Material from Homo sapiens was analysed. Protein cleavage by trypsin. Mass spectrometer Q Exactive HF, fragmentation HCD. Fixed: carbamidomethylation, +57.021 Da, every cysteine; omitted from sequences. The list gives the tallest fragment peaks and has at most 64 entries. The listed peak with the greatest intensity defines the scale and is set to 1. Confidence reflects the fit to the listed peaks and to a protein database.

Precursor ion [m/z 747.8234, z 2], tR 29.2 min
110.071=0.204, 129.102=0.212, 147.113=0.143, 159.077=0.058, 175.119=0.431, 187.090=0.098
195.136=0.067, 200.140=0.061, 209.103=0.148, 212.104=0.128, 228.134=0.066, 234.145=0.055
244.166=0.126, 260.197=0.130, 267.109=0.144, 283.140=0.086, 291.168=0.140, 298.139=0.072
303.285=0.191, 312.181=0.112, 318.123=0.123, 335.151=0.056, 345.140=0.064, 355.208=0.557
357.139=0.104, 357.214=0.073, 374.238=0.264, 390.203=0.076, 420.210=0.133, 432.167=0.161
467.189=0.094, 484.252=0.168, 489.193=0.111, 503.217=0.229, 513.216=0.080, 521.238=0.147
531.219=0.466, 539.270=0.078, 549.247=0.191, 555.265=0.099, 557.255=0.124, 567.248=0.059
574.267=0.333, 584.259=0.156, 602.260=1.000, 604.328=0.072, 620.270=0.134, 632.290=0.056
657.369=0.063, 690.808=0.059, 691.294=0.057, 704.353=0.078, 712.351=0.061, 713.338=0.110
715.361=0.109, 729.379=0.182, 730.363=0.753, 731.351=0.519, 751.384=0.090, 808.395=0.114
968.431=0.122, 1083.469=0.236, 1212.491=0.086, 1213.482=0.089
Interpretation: GGPAEDCGPVNEHR
Conf.: 0.99
PTMs: only the fixed ones
Monoisotopic mass: 1493.6317 Da
Explained intensity: 17%
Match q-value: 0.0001
Protein: Metabotropic glutamate receptor 2 (GRM2, Q14416)
Location: 44-57
Measured neutral mass: 1493.632 Da
What each peak is: 110.071: Imm-H | 175.119: y1 | 212.104: b3 | 283.140: b4 | 312.181: y2 | 555.265: y4 | 690.808: y12^2 | 751.384: y6 | 808.395: y7 | 968.431: y8 | 1083.469: y9 | 1212.491: y10